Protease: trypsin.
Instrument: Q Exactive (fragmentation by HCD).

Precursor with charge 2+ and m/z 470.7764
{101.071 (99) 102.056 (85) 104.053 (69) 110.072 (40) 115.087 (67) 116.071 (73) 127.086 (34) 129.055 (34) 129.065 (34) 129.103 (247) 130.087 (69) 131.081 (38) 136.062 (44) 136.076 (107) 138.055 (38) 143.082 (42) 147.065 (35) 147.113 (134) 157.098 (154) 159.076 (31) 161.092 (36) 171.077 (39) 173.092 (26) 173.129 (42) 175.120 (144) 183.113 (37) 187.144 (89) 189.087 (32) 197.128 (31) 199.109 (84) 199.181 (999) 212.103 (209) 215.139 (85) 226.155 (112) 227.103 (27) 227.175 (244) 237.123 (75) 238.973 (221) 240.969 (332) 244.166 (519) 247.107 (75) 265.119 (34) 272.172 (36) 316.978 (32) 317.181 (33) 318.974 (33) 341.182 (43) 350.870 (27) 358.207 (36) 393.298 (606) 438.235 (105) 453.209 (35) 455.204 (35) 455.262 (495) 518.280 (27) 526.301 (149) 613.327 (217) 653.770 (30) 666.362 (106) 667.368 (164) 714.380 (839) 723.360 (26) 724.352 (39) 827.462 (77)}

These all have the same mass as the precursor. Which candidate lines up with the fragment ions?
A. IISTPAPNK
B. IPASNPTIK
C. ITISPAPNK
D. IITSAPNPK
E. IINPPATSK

D = IITSAPNPK. A count of matched b and y ions gives 6 for A, 2 for B, 6 for C, 9 for D and 4 for E.

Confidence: almost certain, 99%
Labelled peaks:
129.10,y1-H2O
130.09,y1-NH3
131.08,int. SA-CO
147.11,y1
159.08,int. SA
161.09,int. TS-CO
171.08,int. TS-H2O
187.14,int. IT-CO
189.09,int. TS
197.13,int. IT-H2O
199.18,a2
212.10,int. PN
215.14,int. IT
226.16,y2-H2O
227.18,b2
244.17,y2
341.18,y3-NH3
358.21,y3
438.24,y4-NH3
455.26,y4
526.30,y5
613.33,y6
714.38,y7
827.46,y8